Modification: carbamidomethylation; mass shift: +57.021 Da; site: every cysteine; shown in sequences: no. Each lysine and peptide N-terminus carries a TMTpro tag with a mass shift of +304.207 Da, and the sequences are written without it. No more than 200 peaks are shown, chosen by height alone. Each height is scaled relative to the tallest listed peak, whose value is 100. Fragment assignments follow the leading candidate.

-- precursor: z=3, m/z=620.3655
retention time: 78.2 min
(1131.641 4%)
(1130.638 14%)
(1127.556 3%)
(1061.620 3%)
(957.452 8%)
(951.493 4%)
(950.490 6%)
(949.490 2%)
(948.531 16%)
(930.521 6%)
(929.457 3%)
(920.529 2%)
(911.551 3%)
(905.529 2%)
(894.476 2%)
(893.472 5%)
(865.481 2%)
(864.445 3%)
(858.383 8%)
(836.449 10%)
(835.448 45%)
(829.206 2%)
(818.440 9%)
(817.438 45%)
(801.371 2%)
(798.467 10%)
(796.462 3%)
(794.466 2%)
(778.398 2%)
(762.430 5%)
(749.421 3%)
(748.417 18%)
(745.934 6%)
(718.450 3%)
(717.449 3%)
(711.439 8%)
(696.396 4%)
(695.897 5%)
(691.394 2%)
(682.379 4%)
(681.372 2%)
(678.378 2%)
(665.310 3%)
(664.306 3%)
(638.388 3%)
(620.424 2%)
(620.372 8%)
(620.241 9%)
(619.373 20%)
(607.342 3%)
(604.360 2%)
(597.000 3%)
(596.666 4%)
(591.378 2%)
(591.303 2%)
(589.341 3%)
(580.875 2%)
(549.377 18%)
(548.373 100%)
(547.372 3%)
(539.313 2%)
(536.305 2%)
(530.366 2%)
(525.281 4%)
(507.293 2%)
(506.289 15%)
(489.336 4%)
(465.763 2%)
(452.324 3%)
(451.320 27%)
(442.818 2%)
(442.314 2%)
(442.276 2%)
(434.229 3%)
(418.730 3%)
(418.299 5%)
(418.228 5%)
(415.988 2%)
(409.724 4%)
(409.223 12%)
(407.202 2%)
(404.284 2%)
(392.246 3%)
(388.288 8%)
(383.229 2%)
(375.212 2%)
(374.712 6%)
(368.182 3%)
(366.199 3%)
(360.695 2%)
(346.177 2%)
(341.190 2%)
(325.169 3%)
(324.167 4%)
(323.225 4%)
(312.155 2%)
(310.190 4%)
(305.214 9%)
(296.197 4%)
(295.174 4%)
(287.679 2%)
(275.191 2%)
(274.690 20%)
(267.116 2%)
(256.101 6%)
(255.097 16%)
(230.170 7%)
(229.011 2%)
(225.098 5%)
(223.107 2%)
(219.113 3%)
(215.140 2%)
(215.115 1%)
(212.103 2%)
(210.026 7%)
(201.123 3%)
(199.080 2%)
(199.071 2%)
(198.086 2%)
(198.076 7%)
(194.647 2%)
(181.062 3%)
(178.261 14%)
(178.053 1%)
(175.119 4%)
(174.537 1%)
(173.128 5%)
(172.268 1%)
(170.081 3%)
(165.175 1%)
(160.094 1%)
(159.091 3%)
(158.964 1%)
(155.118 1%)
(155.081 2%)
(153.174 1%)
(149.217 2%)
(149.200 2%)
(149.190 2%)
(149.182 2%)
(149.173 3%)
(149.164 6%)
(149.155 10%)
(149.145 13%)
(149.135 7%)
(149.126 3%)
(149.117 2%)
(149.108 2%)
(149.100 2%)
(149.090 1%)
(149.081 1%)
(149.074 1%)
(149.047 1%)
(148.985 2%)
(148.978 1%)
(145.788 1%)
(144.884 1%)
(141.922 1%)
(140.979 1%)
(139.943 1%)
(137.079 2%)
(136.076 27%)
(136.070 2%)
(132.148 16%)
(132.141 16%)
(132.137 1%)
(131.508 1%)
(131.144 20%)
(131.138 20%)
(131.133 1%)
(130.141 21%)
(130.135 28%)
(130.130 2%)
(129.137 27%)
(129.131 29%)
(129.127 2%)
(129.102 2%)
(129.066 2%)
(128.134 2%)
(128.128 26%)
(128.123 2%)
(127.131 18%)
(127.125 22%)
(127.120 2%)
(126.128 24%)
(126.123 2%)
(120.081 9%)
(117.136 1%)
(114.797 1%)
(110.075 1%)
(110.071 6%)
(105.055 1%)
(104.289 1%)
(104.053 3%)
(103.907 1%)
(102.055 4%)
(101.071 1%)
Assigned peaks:
- y1 +K, 451.320
- y2 +P, 548.373
- y2^2, 274.690
- y3 +Y, 711.439
- y4 +S, 798.467
- y5 +L, 911.551
- b1 +S, 392.246
- b2 +N, 506.289
- b4 +LE, 748.417
- b5 +S, 835.448
- b6 +I, 948.531
- b7 +L, 1061.620
- y2-H2O, 530.366
- b5-H2O, 817.438
- b6-H2O, 930.521
- b8-H2O, 1130.638
- a3, 591.378
- int(SI-CO), 173.128
- int(SI), 201.123
- E immonium, 102.055
- Y immonium, 136.076
- tag ion, 305.214
- tag reporter, 126.123
- tag reporter, 126.128
- tag reporter, 127.120
- tag reporter, 127.125
- tag reporter, 127.131
- tag reporter, 128.123
- tag reporter, 128.128
- tag reporter, 128.134
- tag reporter, 129.127
- tag reporter, 129.131
- tag reporter, 129.137
- tag reporter, 130.130
- tag reporter, 130.135
- tag reporter, 130.141
- tag reporter, 131.133
- tag reporter, 131.138
- tag reporter, 131.144
- tag reporter, 132.137
- tag reporter, 132.141
- tag reporter, 132.148
- Y immonium 13C, 137.079
- y2^2 13C, 275.191
- y1 13C, 452.324
- b2 13C, 507.293
- y2 13C, 549.377
- b4 13C, 749.421
- b5-H2O 13C, 818.440
- b5 13C, 836.449
- b8-H2O 13C, 1131.641
Top candidate: SNLESILSYPK
Conf.: high
Modified residues: only the fixed ones
Formula: C72[13C]14H141N15[15N]4O25
Monoisotopic mass: 1858.0697 Da
Explained intensity: 60%
Cleavages seen: 9 of 10
Protein: Plasma protease C1 inhibitor (Serping1, P97290)
Protein's organism: Mus musculus
Observed mass: 1858.075 Da
Order taken from the database: L3-E4

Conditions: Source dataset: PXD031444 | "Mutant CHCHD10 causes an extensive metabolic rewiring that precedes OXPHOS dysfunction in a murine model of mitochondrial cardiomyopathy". The sample was obtained from Mus musculus. Sample details: material: heart. The sample was digested using trypsin. MS/MS on Orbitrap Fusion Lumos, fragmentation by HCD.